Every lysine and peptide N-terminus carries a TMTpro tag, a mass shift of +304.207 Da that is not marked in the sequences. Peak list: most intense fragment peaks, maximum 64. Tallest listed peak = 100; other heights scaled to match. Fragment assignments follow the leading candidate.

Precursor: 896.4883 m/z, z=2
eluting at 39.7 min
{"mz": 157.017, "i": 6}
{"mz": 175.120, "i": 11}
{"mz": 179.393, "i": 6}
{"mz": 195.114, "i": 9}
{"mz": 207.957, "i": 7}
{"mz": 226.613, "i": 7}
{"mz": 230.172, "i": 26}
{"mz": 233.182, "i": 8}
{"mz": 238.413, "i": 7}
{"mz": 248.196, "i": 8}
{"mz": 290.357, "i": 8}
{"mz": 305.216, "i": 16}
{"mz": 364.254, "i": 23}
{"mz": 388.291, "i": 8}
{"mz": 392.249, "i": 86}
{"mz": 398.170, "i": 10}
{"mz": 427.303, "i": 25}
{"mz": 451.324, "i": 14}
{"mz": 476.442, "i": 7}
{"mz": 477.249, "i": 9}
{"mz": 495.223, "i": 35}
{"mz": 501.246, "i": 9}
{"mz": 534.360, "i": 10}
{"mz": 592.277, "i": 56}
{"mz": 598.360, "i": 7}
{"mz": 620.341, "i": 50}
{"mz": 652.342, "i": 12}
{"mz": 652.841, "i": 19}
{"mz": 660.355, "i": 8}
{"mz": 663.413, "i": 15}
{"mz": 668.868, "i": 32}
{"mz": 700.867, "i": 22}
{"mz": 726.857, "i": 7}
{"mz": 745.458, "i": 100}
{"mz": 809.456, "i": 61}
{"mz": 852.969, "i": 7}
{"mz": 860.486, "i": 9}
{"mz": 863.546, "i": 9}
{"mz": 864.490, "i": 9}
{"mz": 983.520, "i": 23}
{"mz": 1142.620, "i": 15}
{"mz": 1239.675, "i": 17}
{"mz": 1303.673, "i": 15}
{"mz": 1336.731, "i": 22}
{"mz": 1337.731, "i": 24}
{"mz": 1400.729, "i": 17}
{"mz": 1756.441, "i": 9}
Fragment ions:
305.22,tag ion
364.25,a1+
392.25,b1+
398.17,internal PNAD
451.32,y1+
477.25,internal PPPNA
495.22,internal PPNAD
534.36,y2-CH4SO+
592.28,internal PPPNAD
598.36,y2+
620.34,y9-CH4SO++
652.34,y9++
652.84,y9++ M+1
668.87,y10-CH4SO++
700.87,y10++
745.46,y4-CH4SO+
809.46,y4+
860.49,y5-CH4SO+
864.49,p-CH4SO++
983.52,b7+
1142.62,y8-CH4SO+
1239.68,y9-CH4SO+
1303.67,y9+
1336.73,y10-CH4SO+
1337.73,y10-CH4SO+ M+1
1400.73,y10+
Peptide call: SPPPNADPNM(ox)K
Posterior probability: 98%
PTMs: oxidation on M10
Formula: C65[13C]14H128N16[15N]4O24S
Theoretical neutral mass: 1790.9482 Da
Error: +7.7 ppm
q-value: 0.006
Protein match: Far upstream element-binding protein 1 (Fubp1, Q91WJ8)
Residues: 411-421
Taxon: Mus musculus
Observed mass: 1790.962 Da

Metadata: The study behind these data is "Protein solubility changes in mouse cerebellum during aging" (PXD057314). The material is from Mus musculus. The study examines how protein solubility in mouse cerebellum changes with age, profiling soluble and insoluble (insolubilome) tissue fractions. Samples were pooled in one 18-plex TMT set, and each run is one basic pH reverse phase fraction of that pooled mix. Sample conditions: run type: fraction series; material: cerebellum; fraction: 64. The protein sample was treated with trypsin for digestion. The measurements used Orbitrap Exploris 480 as the mass spectrometer and HCD for fragmentation.